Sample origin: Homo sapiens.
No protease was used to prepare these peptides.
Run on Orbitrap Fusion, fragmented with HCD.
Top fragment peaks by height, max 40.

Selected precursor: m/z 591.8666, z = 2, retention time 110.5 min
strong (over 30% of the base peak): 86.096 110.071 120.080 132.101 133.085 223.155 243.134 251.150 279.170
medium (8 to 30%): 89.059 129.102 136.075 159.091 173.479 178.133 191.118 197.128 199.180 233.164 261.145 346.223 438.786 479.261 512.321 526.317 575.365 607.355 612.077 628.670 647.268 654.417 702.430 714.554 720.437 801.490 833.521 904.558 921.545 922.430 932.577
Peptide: HLLDKLLAFL, almost certain, 99%
Calculated monoisotopic mass: 1181.7172 Da; Precursor error: +1.2 ppm; Share of listed intensity explained: 61%; Bond coverage: 7 of 9; Protein: Chromodomain-helicase-DNA-binding protein 1-like (CHD1L, Q86WJ1); Species: Homo sapiens
Peak identities:
86.10  Imm-L/I
110.07  Imm-H
120.08  Imm-F
132.10  y1
223.16  a2
251.15  b2
279.17  y2
346.22  b3-H2O
479.26  b4
526.32  b9^2+
607.36  b5
702.43  b6-H2O
720.44  b6
801.49  y7-H2O
833.52  b7
904.56  b8
932.58  y8